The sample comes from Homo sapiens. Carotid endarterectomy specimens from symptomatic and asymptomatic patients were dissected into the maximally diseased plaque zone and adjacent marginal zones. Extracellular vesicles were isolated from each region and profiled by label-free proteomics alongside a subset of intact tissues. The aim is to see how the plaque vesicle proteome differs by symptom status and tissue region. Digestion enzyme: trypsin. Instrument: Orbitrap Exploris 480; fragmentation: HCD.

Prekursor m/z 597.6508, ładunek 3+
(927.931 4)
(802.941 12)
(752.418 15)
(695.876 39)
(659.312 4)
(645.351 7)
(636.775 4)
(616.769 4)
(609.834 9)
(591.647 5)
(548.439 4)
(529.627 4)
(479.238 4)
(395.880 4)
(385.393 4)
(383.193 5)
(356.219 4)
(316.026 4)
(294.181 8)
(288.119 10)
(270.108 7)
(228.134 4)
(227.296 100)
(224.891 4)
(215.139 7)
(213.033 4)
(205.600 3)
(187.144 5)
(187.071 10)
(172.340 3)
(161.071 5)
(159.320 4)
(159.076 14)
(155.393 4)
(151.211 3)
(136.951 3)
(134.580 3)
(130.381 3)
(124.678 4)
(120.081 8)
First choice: DATLTALDRGQQQVFK (0.90)
Mods: none; Formula: C77H127N23O26; Calculated mass: 1789.9323 Da; Matched intensity: 47%; Backbone bonds with an ion: 6 of 15; Protein match: Trifunctional enzyme subunit alpha, mitochondrial (HADHA, P40939); Protein positions: 391-406; Protein's organism: Homo sapiens; Order taken from the database: D1-A2, L7-V14, F15-K16
Peak assignments: y2+ at 294.181; y10++ at 609.834; y11++ at 645.351; y12++ at 695.876; y13++ at 752.418; y14++ at 802.941; b2+ at 187.071; b3+ at 288.119; b3-H2O+ at 270.108; b4-H2O+ at 383.193; a2+ at 159.076; p-H2O+++ at 591.647; int. TL-CO at 187.144; int. TL at 215.139; int. QV at 228.134; imm F at 120.081